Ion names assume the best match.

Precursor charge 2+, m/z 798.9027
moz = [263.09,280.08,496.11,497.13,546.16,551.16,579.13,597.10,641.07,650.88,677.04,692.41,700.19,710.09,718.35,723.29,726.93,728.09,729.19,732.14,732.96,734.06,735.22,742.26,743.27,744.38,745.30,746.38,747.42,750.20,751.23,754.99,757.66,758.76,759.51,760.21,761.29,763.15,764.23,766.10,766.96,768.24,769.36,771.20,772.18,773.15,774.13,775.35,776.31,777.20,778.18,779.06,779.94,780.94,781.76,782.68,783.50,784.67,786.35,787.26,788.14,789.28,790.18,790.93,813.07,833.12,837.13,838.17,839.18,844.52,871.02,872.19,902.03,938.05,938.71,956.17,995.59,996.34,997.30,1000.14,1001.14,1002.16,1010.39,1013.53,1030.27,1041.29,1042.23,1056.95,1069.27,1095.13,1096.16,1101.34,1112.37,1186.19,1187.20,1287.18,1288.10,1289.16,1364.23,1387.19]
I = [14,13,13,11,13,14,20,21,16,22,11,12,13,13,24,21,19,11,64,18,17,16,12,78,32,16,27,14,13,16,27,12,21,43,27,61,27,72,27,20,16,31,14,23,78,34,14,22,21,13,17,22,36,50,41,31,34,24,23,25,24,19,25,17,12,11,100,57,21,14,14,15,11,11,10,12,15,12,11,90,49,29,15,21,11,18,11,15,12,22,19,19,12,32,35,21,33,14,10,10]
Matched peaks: y7 (837.13), y8 (1000.14), y12 2+ (742.26), b6 (760.21), y7 iso1 (838.17), y8 iso1 (1001.14), y9 (1186.19), b6 iso1 (761.29), y10 (1287.18), b5 (597.10), b5-H2O (579.13), b9 (1101.34), y4 (496.11)
Proposed sequence: LPVTWYPEDYVSK
Reliability: 0.99
Chemical formula: C77H109N15O22 | Monoisotopic mass: 1595.7872 Da | Precursor error: +2.3 ppm | Matched intensity: 24% | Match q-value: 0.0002 | Observed mass: 1595.791 Da | Order taken from the database: P2-V3, P7-D9, Y10-K13

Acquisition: Untargeted LC-MS runs of samples labelled Opuntia (prickly pear cactus), in two groups coded E and EndoR that were acquired on different occasions. The digesting enzyme was trypsin. The method of fragmentation was CID. Fragment m/z values are accurate only to about 0.5.